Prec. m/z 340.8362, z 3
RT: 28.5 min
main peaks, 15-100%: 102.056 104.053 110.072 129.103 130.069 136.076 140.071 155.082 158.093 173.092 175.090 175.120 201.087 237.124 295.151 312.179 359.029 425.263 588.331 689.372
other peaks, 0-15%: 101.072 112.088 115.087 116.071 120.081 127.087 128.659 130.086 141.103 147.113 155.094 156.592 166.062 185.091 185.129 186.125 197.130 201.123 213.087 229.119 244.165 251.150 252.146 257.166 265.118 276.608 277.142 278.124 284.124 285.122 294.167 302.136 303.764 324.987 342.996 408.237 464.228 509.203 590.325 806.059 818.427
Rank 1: MAETYLHR
Estimated confidence: 99%
Modifications: none | Elemental formula: C44H69N13O13S | Monoisotopic mass: 1019.4859 Da | Error: +0.9 ppm | Backbone bonds with an ion: 6 of 7 | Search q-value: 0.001 | Protein match: ATP-dependent RNA helicase me31b (me31B, P23128) | Location: 375-382 | Measured neutral mass: 1019.487 Da | Residues the ladder does not order: M1-A2
Peak assignments:
175.120	y1
312.179	y2
156.592	y2^2
425.263	y3
588.331	y4
689.372	y5
818.427	y6
158.093	y1-NH3
294.167	y2-H2O
295.151	y2-NH3
408.237	y3-NH3
175.090	a2
173.092	internal-AE-CO
201.087	internal-AE
237.124	internal-TY-CO
251.150	internal-LH
265.118	internal-TY
284.124	internal-AET-H2O
302.136	internal-AET
102.056	Imm-E
104.053	Imm-M
110.072	Imm-H
112.088	Imm-R-NH3
136.076	Imm-Y

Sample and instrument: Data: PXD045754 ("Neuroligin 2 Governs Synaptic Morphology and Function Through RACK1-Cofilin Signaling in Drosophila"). This sample is of Drosophila melanogaster origin. Conditions of this sample: extract: affinity pull-down. For digestion, trypsin was used. MS instrument: Q Exactive | fragmentation: HCD.